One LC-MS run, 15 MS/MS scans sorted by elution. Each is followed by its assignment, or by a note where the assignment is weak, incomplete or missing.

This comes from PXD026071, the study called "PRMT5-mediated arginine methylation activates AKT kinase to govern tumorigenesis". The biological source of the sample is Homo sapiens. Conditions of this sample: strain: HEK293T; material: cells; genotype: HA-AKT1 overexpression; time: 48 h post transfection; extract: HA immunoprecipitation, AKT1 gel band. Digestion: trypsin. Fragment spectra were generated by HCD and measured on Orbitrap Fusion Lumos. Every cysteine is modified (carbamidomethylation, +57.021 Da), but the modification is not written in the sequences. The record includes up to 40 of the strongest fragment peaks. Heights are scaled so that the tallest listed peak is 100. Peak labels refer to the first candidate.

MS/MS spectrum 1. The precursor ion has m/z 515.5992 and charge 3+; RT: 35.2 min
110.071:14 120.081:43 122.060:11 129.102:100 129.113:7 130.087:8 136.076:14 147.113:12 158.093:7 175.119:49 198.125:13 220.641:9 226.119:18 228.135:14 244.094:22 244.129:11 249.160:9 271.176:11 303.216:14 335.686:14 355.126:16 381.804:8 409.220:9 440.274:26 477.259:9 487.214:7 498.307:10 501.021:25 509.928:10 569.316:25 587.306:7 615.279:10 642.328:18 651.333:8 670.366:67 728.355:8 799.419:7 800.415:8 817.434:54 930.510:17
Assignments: 110.071 = imm. H; 120.081 = imm. F; 129.113 = imm. R; 158.093 = y1-NH3; 175.119 = y1; 220.641 = y3++; 226.119 = b2-H2O; 244.094 = internal-QD; 244.129 = b2; 303.216 = y2; 335.686 = y5++; 409.220 = y6++; 440.274 = y3; 477.259 = y11+++; 487.214 = b4; 509.928 = prec-NH3+++; 569.316 = y4; 587.306 = y9++; 615.279 = b5; 642.328 = y10-H2O++; 651.333 = y10++; 670.366 = y5; 728.355 = b6; 799.419 = y6-H2O; 800.415 = y6-NH3; 817.434 = y6; 930.510 = y7
Candidate sequences:
* N(deam)KQDQLFTEHKR	highly likely, 95%
PTMs: deamidation on N1; Precursor error: +0.9 ppm; Precursor neutral mass: 1543.776 Da

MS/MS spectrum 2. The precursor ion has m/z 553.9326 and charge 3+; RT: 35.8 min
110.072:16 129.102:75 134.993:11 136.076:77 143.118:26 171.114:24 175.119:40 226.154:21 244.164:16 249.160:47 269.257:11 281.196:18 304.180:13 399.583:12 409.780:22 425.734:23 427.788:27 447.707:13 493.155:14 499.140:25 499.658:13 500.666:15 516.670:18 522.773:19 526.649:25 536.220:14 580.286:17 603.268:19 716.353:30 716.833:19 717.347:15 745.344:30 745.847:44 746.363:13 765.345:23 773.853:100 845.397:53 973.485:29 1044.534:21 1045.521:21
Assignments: 110.072 = imm. H; 143.118 = a2; 171.114 = b2; 175.119 = y1; 522.773 = y8++; 580.286 = y9++; 603.268 = y4; 716.353 = y5; 716.833 = y12++; 745.344 = y13++; 745.847 = y13++ isotope; 765.345 = y14-NH3++; 773.853 = y14++; 845.397 = y6; 973.485 = y7; 1044.534 = y8
Candidate sequences:
* LGGGSEDAKEIM(ox)QH(ox)R	more likely than not, 75%
Precursor neutral mass: 1658.776 Da

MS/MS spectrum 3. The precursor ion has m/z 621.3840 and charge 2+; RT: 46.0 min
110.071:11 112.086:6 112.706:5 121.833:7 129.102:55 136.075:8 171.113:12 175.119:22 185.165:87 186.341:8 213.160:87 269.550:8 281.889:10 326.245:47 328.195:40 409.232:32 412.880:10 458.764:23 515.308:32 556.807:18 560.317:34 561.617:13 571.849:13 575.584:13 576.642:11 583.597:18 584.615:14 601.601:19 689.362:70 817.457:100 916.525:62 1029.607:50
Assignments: 112.086 = imm. R-NH3; 175.119 = y1; 185.165 = a2; 213.160 = b2; 326.245 = b3; 409.232 = y7++; 458.764 = y8++; 515.308 = y9++; 560.317 = y5; 571.849 = y10++; 689.362 = y6; 817.457 = y7; 916.525 = y8; 1029.607 = y9
Candidate sequences:
* VILVKEK(fo)ATGR	more likely than not, 70%
* VILVKEKAT(fo)GR	less likely, 20%
Precursor neutral mass: 1240.753 Da

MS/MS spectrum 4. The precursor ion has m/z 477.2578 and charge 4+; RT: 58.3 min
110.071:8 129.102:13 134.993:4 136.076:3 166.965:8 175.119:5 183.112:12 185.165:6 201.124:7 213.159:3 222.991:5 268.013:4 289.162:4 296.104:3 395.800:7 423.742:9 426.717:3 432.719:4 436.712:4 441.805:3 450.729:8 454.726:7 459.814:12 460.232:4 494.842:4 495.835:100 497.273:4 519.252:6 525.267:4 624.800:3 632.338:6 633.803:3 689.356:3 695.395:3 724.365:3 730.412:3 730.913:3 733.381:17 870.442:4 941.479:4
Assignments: 110.071 = imm. H; 175.119 = y1; 201.124 = a2; 289.162 = y2; 426.717 = y7-H2O++; 519.252 = y4; 624.800 = y11-H2O++; 632.338 = y5; 633.803 = y11++; 724.365 = y13-H2O++; 733.381 = y6; 870.442 = y7; 941.479 = y8
Candidate sequences:
* EVIVAKD(-h2o)EVAHTLTENR	more likely than not, 80%
* EVIVAKDE(-h2o)VAHTLTENR	less likely, 5%
Precursor neutral mass: 1905.002 Da

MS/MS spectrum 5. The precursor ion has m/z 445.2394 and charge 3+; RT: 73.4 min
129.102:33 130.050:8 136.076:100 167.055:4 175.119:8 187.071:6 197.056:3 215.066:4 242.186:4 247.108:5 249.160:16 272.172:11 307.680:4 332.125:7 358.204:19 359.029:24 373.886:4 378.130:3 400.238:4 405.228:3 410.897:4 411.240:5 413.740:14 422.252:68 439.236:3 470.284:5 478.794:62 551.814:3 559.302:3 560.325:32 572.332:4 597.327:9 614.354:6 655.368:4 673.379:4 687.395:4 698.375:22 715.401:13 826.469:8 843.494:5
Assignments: 136.076 = imm. Y; 175.119 = y1; 187.071 = a2; 197.056 = b2-H2O; 215.066 = b2; 242.186 = internal-IK; 272.172 = y2; 307.680 = y4++; 358.204 = y5++; 373.886 = y8+++; 378.130 = b3; 413.740 = y6-NH3++; 422.252 = y6++; 439.236 = prec-H2O+++; 470.284 = y7-NH3++; 478.794 = y7++; 551.814 = y8-NH3++; 560.325 = y8++; 572.332 = internal-KTWR; 597.327 = y4-NH3; 614.354 = y4; 698.375 = y5-NH3; 715.401 = y5; 826.469 = y6-NH3; 843.494 = y6
Candidate sequences:
* (fo)-GEYIKTWRPR	highly likely, 85%
PTMs: formylation on the N-terminus; Precursor error: +1.9 ppm; Precursor neutral mass: 1332.696 Da

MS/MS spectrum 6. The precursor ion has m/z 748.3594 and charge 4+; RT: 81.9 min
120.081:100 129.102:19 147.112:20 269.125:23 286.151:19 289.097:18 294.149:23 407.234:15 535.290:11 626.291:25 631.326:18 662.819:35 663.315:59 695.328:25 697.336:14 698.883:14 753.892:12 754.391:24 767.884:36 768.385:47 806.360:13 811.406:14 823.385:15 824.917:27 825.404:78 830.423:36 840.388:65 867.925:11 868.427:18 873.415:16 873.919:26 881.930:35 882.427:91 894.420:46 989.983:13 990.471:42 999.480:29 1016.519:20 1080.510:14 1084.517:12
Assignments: 120.081 = imm. F; 129.102 = y1-H2O; 147.112 = y1; 269.125 = b2-NH3; 286.151 = b2; 289.097 = internal-QC; 294.149 = y2; 407.234 = y3; 535.290 = y4; 626.291 = b5; 631.326 = y5-CH4SO; 662.819 = b11++; 695.328 = y5; 767.884 = b13++; 768.385 = b13++ isotope; 806.360 = y6-NH3; 823.385 = y6; 825.404 = b14++; 830.423 = y7-CH4SO; 840.388 = b7; 873.415 = b15-H2O++; 873.919 = b15-NH3++; 882.427 = b15++; 894.420 = y7; 990.471 = b17-H2O++; 999.480 = b17++; 1016.519 = y9-CH4SO; 1080.510 = y9; 1084.517 = b19++
Candidate sequences:
* ERPQDVDQREAPLN(deam)NFSVAQCQLM(ox)K	more likely than not, 65%
* ERPQDVDQREAPLNN(deam)FSVAQCQLM(ox)K	less likely, 20%
* ERPQDVDQ(deam)REAPLNNFSVAQCQLM(ox)K	less likely, 10%
Precursor neutral mass: 2989.408 Da

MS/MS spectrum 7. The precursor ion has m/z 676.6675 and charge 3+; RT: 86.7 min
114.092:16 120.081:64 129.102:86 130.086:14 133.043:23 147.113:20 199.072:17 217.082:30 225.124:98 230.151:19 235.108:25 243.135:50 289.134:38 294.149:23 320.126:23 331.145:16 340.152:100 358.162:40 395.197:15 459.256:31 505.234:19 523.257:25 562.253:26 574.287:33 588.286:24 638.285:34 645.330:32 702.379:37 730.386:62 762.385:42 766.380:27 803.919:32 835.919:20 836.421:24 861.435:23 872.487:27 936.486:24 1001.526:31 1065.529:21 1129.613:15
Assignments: 114.092 = a1; 120.081 = imm. F; 129.102 = y1-H2O; 130.086 = y1-NH3; 133.043 = imm. C(cam); 147.113 = y1; 199.072 = internal-TD-H2O; 217.082 = internal-TD; 225.124 = b2-H2O; 230.151 = y2-CH4SO; 243.135 = b2; 289.134 = internal-CK; 294.149 = y2; 320.126 = internal-DFG; 331.145 = internal-GLC; 340.152 = b3-H2O; 358.162 = b3; 395.197 = y3; 459.256 = y5-CH4SO; 505.234 = b4; 523.257 = y5; 562.253 = b5; 574.287 = y6-CH4SO; 638.285 = y6; 702.379 = y7-CH4SO; 730.386 = y14-CH4SO++; 762.385 = y14++; 766.380 = y7; 803.919 = y15-CH4SO++; 835.919 = y15++; 836.421 = y15++ isotope; 872.487 = y9-CH4SO; 936.486 = y9; 1001.526 = y10-CH4SO; 1065.529 = y10
Candidate sequences:
* (fo)-ITDFGLCKEGIKDGATM(ox)K	highly likely, 90%
PTMs: formylation on the N-terminus and oxidation on M17; Precursor error: +5.1 ppm; Precursor neutral mass: 2026.981 Da

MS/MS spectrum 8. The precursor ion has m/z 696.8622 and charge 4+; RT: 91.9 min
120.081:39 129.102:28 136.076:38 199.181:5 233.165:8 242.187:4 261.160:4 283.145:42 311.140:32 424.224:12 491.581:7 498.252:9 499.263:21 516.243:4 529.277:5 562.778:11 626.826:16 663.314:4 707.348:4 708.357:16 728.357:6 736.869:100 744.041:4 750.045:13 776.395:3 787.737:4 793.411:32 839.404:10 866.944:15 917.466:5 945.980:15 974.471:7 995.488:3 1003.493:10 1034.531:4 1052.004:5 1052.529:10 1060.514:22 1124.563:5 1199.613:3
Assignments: 120.081 = imm. F; 136.076 = imm. Y; 233.165 = internal-FL-CO; 242.187 = internal-LK; 261.160 = internal-FL; 283.145 = a2; 311.140 = b2; 424.224 = b3; 491.581 = y12+++; 498.252 = y8++; 499.263 = y4; 529.277 = y13+++; 562.778 = y9++; 626.826 = y10++; 707.348 = y18+++; 708.357 = y11++; 728.357 = y12-NH3++; 736.869 = y12++; 750.045 = y19+++; 787.737 = y20+++; 793.411 = y13++; 839.404 = y7; 866.944 = y14++; 917.466 = y15++; 945.980 = y16++; 1003.493 = y17++; 1034.531 = b9-H2O; 1052.004 = y18-NH3++; 1060.514 = y18++; 1199.613 = b10
Candidate sequences:
* YFLLKNDGTFIGYKERPQDVD(-h2o)QR	highly likely, 85%
PTMs: dehydration on D21; Precursor error: +5.9 ppm; Precursor neutral mass: 2783.420 Da

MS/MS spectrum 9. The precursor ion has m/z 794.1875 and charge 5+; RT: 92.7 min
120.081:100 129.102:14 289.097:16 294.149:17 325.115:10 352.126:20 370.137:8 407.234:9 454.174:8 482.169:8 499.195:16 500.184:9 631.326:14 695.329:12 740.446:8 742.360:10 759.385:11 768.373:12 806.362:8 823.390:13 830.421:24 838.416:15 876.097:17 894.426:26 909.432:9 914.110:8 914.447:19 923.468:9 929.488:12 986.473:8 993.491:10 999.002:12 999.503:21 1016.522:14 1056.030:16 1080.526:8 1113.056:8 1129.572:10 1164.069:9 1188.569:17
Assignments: 120.081 = imm. F; 129.102 = y1-H2O; 289.097 = internal-QC; 294.149 = y2; 352.126 = b4-H2O; 370.137 = b4; 407.234 = y3; 499.195 = b5-H2O; 500.184 = b5-NH3; 631.326 = y5-CH4SO; 695.329 = y5; 759.385 = y6-CH4SO; 806.362 = y6-NH3; 823.390 = y6; 830.421 = y7-CH4SO; 876.097 = b23+++; 894.426 = y7; 909.432 = b16++; 914.110 = b24+++; 914.447 = b24+++ isotope; 929.488 = y8-CH4SO; 993.491 = y8; 1016.522 = y9-CH4SO; 1080.526 = y9
Candidate sequences:
* ND(-h2o)GTFIGYKERPQDVDQREAPLNNFSVAQCQLM(ox)K	less likely, 30%
* NDGT(-h2o)FIGYKERPQDVDQREAPLNNFSVAQCQLM(ox)K	less likely, 5%
Precursor neutral mass: 3965.901 Da

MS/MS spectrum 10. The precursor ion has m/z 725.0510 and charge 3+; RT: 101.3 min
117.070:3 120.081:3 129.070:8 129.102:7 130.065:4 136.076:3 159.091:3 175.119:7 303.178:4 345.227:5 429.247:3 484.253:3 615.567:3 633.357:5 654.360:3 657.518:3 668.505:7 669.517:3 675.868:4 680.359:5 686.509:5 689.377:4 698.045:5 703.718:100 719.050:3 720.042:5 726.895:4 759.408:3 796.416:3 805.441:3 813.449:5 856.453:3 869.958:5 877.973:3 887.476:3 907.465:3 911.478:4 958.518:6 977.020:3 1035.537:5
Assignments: 159.091 = imm. W; 175.119 = y1; 484.253 = b4; 654.360 = b6; 675.868 = b12++; 703.718 = prec-CH4SO+++; 719.050 = prec-H2O+++; 869.958 = b15++; 887.476 = y7-CH4SO; 958.518 = y8-CH4SO; 1035.537 = b9-NH3
Candidate sequences:
* (fo)-VARELGRNQVAQTWTM(ox)LR	less likely, 30%
Precursor neutral mass: 2172.131 Da

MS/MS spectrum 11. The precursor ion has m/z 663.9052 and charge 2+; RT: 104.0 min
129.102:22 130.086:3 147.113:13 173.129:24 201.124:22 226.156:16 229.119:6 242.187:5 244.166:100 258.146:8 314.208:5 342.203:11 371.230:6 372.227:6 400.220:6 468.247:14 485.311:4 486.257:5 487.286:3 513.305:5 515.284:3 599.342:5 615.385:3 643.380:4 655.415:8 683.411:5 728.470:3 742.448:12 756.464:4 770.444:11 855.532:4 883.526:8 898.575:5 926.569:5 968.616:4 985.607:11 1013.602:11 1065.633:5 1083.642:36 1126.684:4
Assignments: 129.102 = y1-H2O; 130.086 = y1-NH3; 147.113 = y1; 173.129 = a2; 201.124 = b2; 226.156 = y2-H2O; 229.119 = internal-LS(fo); 242.187 = internal-LK; 244.166 = y2; 314.208 = b3; 342.203 = internal-LLS(fo); 372.227 = internal-KKD; 468.247 = b5-H2O; 485.311 = internal-LKKD; 486.257 = b5; 487.286 = y4; 599.342 = b6; 615.385 = y5; 728.470 = y6; 898.575 = y8; 968.616 = b9; 1013.602 = y9; 1065.633 = b10-H2O; 1083.642 = b10; 1126.684 = y10
Candidate sequences:
* SLLS(fo)GLLKKDPK	about even, 45%
* (fo)-SLLSGLLKKDPK	less likely, 25%
Precursor neutral mass: 1325.796 Da

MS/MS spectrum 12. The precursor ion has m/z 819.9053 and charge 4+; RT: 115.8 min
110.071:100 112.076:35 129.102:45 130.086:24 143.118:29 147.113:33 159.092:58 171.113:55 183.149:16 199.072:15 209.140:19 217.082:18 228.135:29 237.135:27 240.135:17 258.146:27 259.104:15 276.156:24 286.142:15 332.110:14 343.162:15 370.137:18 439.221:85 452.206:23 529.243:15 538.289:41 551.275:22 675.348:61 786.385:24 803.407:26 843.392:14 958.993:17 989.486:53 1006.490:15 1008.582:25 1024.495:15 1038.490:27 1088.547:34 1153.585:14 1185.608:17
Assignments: 110.071 = imm. H; 129.102 = y1-H2O; 130.086 = y1-NH3; 143.118 = a2; 147.113 = y1; 159.092 = imm. W; 171.113 = b2; 199.072 = internal-SE-H2O; 209.140 = internal-HV-CO; 217.082 = internal-SE; 228.135 = b3; 237.135 = internal-HV; 258.146 = y2-H2O; 259.104 = internal-GGGS; 276.156 = y2; 286.142 = internal-K(fo)E; 332.110 = internal-SED; 343.162 = internal-DAK(fo); 439.221 = y3; 452.206 = internal-WQH; 529.243 = internal-HVYE; 538.289 = y4; 551.275 = internal-VWQH; 675.348 = y5; 786.385 = y6-NH3; 803.407 = y6; 843.392 = b9; 958.993 = y15++; 989.486 = y7; 1038.490 = b19++; 1088.547 = y8
Candidate sequences:
* LGGGSEDAK(fo)EIM(ox)QHRFFAGIVWQHVYEK	less likely, 25%
* LGGGS(fo)EDAKEIM(ox)QHRFFAGIVWQHVYEK	less likely, 10%
Precursor neutral mass: 3275.592 Da

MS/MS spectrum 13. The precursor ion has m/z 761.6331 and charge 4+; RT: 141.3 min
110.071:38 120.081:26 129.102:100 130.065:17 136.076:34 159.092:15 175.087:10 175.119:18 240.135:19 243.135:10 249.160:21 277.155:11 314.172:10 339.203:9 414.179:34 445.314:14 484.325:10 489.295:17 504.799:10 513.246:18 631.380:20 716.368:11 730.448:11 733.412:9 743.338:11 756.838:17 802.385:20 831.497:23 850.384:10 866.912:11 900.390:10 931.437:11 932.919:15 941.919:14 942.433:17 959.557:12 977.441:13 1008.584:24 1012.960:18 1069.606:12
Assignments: 110.071 = imm. H; 120.081 = imm. F; 129.102 = y1-H2O; 159.092 = imm. W; 414.179 = b3; 445.314 = y4; 513.246 = b4; 631.380 = y6; 730.448 = y7; 743.338 = b6; 756.838 = b12++; 831.497 = y8; 941.919 = b15-H2O++; 959.557 = y9; 977.441 = b16-H2O++
Candidate sequences:
* (fo)-TFHVETPEEREEWTTAIQTVADGLKK	less likely, 35%
Precursor neutral mass: 3042.503 Da

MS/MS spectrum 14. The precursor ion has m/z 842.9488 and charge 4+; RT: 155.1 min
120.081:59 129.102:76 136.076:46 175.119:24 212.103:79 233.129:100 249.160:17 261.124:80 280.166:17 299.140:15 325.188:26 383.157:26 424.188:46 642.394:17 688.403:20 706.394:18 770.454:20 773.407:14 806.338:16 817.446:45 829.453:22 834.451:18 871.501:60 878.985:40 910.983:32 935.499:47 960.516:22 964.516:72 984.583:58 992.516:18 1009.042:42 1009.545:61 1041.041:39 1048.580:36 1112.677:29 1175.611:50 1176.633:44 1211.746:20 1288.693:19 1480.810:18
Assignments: 120.081 = imm. F; 136.076 = imm. Y; 175.119 = y1; 325.188 = internal-PNL; 383.157 = internal-ID(-h2o)GD; 424.188 = internal-PYY; 642.394 = y6-CH4SO; 688.403 = b6; 706.394 = y6; 770.454 = y7-CH4SO; 817.446 = b7; 829.453 = y15++; 834.451 = y7; 871.501 = y8-CH4SO; 878.985 = y16-CH4SO++; 910.983 = y16++; 935.499 = y8; 960.516 = y17-CH4SO++; 964.516 = b8; 984.583 = y9-CH4SO; 992.516 = y17++; 1009.042 = y18-CH4SO++; 1009.545 = y18-CH4SO++ isotope; 1041.041 = y18++; 1048.580 = y9; 1112.677 = y10-CH4SO; 1175.611 = b10; 1211.746 = y11-CH4SO; 1288.693 = b11; 1480.810 = y14-CH4SO
Candidate sequences:
* KFELGLEFPNLPYYID(-h2o)GDVKLTQSM(ox)AIIR	less likely, 20%
* KFELGLEFPNLPYYIDGD(-h2o)VKLTQSM(ox)AIIR	less likely, 20%
Precursor neutral mass: 3367.766 Da

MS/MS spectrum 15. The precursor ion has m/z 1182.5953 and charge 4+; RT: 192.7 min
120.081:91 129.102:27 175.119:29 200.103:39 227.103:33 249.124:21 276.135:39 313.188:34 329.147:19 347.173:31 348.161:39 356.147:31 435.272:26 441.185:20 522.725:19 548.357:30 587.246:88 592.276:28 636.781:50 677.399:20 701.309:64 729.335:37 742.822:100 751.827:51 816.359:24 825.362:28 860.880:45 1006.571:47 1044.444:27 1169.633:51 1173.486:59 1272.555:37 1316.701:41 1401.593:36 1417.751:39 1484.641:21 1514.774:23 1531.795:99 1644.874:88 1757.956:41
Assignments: 120.081 = imm. F; 175.119 = y1; 200.103 = internal-QA; 227.103 = b2; 249.124 = internal-TF; 276.135 = internal-FQ; 313.188 = internal-IAQ; 329.147 = internal-QAE; 347.173 = internal-AFQ; 348.161 = internal-LM(ox)S; 356.147 = b3; 435.272 = y3; 522.725 = b9++; 548.357 = y4; 587.246 = b10++; 592.276 = b5; 636.781 = b11++; 677.399 = y5; 701.309 = b12++; 729.335 = b6; 742.822 = b13-H2O++; 751.827 = b13++; 816.359 = b14-H2O++; 825.362 = b14++; 860.880 = b15++; 1006.571 = y8; 1044.444 = b9; 1169.633 = y9; 1173.486 = b10; 1272.555 = b11; 1316.701 = y10; 1401.593 = b12; 1417.751 = y11; 1484.641 = b13-H2O; 1514.774 = y12-NH3; 1531.795 = y12; 1644.874 = y13; 1757.956 = y14
Candidate sequences:
* PEEVHHGEEEVETFAFQAEIAQLM(ox)SLIINTFYSNKEIFLR selected as M+2	highly likely, 95%
PTMs: oxidation on M24; Precursor neutral mass: 4726.352 Da (M+2 peak)